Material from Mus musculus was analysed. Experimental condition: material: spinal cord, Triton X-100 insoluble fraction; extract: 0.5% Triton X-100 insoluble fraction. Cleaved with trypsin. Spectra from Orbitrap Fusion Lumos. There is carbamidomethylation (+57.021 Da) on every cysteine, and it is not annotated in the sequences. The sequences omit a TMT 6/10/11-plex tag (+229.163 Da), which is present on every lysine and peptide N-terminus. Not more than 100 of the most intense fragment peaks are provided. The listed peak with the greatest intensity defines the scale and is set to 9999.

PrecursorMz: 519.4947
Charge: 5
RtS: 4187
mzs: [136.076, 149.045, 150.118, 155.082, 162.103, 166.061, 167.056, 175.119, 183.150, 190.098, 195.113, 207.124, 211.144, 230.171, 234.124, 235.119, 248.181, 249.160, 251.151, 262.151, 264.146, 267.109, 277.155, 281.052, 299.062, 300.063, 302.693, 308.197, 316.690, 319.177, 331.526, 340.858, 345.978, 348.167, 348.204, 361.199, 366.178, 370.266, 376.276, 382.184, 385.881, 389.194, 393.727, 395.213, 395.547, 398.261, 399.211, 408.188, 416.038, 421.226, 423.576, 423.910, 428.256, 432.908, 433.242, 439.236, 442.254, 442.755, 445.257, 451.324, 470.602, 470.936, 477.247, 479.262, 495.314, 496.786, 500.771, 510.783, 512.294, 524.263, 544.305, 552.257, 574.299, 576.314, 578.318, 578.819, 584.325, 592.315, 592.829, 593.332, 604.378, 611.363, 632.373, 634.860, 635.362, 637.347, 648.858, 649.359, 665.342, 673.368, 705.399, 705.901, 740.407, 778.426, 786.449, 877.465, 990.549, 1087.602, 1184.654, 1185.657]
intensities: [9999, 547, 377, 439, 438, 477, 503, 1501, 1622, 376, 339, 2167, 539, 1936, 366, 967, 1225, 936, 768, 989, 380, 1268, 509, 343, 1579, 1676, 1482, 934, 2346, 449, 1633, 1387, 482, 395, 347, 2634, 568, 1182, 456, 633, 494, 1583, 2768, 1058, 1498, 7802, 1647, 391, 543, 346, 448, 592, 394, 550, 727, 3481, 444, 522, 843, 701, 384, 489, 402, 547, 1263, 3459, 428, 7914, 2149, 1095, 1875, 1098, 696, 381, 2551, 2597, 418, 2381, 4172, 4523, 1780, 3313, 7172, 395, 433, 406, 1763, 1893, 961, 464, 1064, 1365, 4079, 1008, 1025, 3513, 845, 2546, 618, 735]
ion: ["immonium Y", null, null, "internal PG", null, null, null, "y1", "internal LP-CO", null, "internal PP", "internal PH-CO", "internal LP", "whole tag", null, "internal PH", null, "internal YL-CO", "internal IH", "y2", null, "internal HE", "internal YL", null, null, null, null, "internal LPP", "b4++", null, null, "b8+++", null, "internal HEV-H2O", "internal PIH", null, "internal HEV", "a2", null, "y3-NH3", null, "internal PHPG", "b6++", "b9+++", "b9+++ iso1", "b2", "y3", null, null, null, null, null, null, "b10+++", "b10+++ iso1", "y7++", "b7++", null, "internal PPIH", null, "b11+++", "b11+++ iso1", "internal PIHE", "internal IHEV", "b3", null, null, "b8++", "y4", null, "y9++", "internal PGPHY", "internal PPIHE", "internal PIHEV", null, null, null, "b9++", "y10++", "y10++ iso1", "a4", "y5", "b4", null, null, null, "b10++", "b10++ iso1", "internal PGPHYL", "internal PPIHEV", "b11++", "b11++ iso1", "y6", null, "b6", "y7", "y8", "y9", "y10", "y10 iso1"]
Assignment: PAPHPGPHYLLPPIHEVIHSR
Match confidence: confident
Modifications: only the fixed ones; Calculated mass: 2592.4280 Da; Matched intensity: 78%; Bonds covered: 18 of 20; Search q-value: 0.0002; Organism: Mus musculus; Observed mass: 2592.437 Da